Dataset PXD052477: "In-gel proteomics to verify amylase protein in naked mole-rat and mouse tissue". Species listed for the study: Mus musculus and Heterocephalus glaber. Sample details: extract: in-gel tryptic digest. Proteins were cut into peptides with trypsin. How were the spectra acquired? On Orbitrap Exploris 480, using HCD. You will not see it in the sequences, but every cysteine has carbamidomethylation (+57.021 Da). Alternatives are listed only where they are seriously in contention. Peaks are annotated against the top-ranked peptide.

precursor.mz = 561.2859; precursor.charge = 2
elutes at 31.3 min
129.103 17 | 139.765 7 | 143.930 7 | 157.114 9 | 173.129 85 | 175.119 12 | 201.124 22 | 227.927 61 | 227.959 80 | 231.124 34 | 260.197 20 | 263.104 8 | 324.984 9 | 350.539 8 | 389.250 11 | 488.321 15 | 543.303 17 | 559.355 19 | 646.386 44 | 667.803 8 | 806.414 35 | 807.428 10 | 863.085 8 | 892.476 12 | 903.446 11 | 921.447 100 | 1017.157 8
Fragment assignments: a2 (173.129), y1 (175.119), b2 (201.124), y3 (389.250), y4 (488.321), y5 (559.355), y6 (646.386), y7 (806.414), y8-18 (903.446), y8 (921.447)
Potential peptides:
1) SLDCSAVTLR (very high, 99%)
Mods: only the fixed ones; Intensity explained: 52%; Cleavages seen: 7 of 9; Precursor neutral mass: 1120.557 Da; Order not fixed by the main ion series: S1-L2, T8-L9